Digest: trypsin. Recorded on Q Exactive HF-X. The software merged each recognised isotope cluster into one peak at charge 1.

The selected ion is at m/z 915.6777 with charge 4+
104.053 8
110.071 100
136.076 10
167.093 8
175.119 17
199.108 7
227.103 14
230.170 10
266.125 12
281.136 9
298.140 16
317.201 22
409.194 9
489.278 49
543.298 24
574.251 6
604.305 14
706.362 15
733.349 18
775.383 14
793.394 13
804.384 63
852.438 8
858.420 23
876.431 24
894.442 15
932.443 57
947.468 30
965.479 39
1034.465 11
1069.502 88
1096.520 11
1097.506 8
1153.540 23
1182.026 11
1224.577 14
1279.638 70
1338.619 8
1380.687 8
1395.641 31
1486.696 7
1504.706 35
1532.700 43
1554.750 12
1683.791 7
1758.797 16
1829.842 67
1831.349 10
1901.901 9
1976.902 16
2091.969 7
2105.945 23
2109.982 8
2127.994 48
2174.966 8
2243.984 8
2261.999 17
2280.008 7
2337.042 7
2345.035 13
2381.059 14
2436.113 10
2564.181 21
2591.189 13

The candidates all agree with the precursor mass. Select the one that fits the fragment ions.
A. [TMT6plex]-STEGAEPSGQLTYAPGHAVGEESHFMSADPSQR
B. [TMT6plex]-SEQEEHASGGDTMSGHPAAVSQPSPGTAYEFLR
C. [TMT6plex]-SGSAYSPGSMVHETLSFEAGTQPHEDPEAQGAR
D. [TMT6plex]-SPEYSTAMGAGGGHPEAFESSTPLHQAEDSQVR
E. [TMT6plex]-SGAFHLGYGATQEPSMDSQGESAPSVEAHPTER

D, [TMT6plex]-SPEYSTAMGAGGGHPEAFESSTPLHQAEDSQVR. Looking at matched b and y ions, we get 5 for A, 2 for B, 2 for C, 34 for D and 4 for E.

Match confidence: 99%
Labelled peaks:
104.053 M immonium
110.071 H immonium
136.076 Y immonium
175.119 y1
199.108 TP internal
227.103 PE internal
230.170 tag ion
266.125 HQ internal
298.140 PEA internal
317.201 b1
489.278 y4
543.298 b3
574.251 PEAFE internal
604.305 y5
706.362 b4
733.349 y6
775.383 b5-H2O
793.394 b5
804.384 y7
876.431 b6-H2O
894.442 b6
932.443 y8
947.468 b7-H2O
965.479 b7
1069.502 y9
1096.520 b8
1153.540 b9
1182.026 b22-H2O²⁺
1224.577 b10
1279.638 y11
1338.619 b12
1380.687 y12
1395.641 b13
1504.706 a14
1532.700 b14
1554.750 y14
1683.791 y15
1758.797 b16
1829.842 b17
1901.901 y17
1976.902 b18
2105.945 b19
2109.982 y19-H2O
2127.994 y19
2174.966 b20-H2O
2261.999 b21-H2O
2280.008 b21
2381.059 b22
2436.113 y23
2564.181 y25
2591.189 b24